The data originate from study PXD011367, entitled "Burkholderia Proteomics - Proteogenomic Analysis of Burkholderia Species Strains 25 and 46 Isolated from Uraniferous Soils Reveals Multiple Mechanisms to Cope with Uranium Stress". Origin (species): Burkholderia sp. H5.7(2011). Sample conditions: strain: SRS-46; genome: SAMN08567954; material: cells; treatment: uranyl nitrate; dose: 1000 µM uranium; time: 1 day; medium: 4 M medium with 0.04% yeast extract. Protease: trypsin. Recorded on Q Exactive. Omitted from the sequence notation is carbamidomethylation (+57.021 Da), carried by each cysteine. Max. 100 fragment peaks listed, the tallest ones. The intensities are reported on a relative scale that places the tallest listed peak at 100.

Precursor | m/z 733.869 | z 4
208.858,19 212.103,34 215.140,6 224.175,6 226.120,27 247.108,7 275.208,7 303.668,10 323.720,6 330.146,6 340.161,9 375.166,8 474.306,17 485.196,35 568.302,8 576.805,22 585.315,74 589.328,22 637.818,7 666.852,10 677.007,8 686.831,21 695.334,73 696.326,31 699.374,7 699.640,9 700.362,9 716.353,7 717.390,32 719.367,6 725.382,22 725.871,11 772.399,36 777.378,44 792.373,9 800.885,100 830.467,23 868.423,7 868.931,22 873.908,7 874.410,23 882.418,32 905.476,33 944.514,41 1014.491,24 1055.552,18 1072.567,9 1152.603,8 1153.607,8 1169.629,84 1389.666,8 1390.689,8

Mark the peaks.
| m/z | ion |
|---|---|
| 275.208 | y2 |
| 474.306 | y4 |
| 589.328 | y5 |
| 717.390 | y6 |
| 830.467 | y7 |
| 944.514 | y8 |
| 1072.567 | y9 |
| 1169.629 | y10 |
| 585.315 | y10(2+) |
| 666.852 | y11(2+) |
| 772.399 | y13(2+) |
| 1014.491 | y18(2+) |
| 719.367 | y19(3+) |
| 777.378 | b7 |
| 905.476 | b8 |
| 637.818 | b12(2+) |
| 1389.666 | b13 |
| 695.334 | b13(2+) |
| 800.885 | b15(2+) |
| 882.418 | b16(2+) |
| 699.374 | y6-H2O |
| 700.362 | y6-NH3 |
| 1055.552 | y9-NH3 |
| 1152.603 | y10-NH3 |
| 576.805 | y10-NH3(2+) |
| 224.175 | b2-H2O |
| 686.831 | b13-NH3(2+) |
| 792.373 | b15-NH3(2+) |
| 873.908 | b16-NH3(2+) |
| 212.103 | internal PN |
| 226.120 | internal PQ |
| 340.161 | internal PQN |
| 375.166 | internal PNY |
| 1153.607 | y10-NH3 M+1 |

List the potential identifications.
KLEDAGYKPSANDPNYPQNLQDAQKK
Assignment confidence: secure

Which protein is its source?
DUF4148 domain-containing protein (WJ35_18830, A0A1B4LIW0, Burkholderia ubonensis), residues 74 to 99 (not unique: other genes encoding it, 1).

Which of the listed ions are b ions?
b7, b8, b12, b13, b15 and b16.

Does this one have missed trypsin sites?
The number of missed sites is 2: after K1 and K25.